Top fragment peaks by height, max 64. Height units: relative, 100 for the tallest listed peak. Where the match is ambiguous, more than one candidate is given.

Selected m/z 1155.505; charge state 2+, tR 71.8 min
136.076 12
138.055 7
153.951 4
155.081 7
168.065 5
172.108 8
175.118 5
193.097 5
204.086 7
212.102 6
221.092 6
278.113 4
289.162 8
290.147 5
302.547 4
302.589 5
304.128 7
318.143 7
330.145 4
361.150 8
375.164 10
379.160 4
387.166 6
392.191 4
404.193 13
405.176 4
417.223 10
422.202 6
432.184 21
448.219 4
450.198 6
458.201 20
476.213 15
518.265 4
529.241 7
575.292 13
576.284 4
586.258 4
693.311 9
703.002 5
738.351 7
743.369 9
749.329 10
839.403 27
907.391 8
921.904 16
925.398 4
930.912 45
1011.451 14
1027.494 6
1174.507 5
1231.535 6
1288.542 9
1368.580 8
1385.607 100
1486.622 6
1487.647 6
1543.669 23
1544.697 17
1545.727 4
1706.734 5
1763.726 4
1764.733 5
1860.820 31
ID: GYGTAPGYGTPGGYGDTYGTGAGGR, 0.99
Mods: none | Calculated mass: 2308.9985 Da | Bonds covered: 18 of 24 | From protein: RRM domain-containing protein (GEV33_007274, A0A8J6LB88) | Residues whose order the peaks leave open: G1-Y2, P6-G7, G9-T10, G15-D16, G21-A22
Explained peaks:
136.076 12 Imm-Y
138.055 7 ?
153.951 4 ?
155.081 7 int. PG
168.065 5 ?
172.108 8 ?
175.118 5 y1
193.097 5 a2
204.086 7 ?
212.102 6 int. PGG
221.092 6 b2
278.113 4 b3
289.162 8 y3
290.147 5 ?
302.547 4 ?
302.589 5 ?
304.128 7 ?
318.143 7 int. PGY
330.145 4 ?
361.150 8 b4-H2O
375.164 10 int. PGYG
379.160 4 b4
387.166 6 ?
392.191 4 ?
404.193 13 ?
405.176 4 ?
417.223 10 y5
422.202 6 a5
432.184 21 b5-H2O
448.219 4 ?
450.198 6 b5
458.201 20 ?
476.213 15 int. PGYGT
518.265 4 y6
529.241 7 b6-H2O
575.292 13 y7
576.284 4 ?
586.258 4 b7-H2O
693.311 9 y15^2+
703.002 5 ?
738.351 7 y8
743.369 9 ?
749.329 10 b8-H2O
839.403 27 y9
907.391 8 b10-H2O
921.904 16 y20-H2O^2+
925.398 4 b10
930.912 45 y20^2+
1011.451 14 y11
1027.494 6 ?
1174.507 5 y12
1231.535 6 y13
1288.542 9 y14
1368.580 8 y15-NH3
1385.607 100 y15
1486.622 6 ?
1487.647 6 ?
1543.669 23 y17
1544.697 17 ?
1545.727 4 ?
1706.734 5 y18
1763.726 4 ?
1764.733 5 ?
1860.820 31 y20

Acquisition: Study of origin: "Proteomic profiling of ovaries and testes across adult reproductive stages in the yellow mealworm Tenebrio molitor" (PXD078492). The material is from Tenebrio molitor. Protease for the digest: trypsin. Instrument: Q Exactive HF; fragmentation: HCD.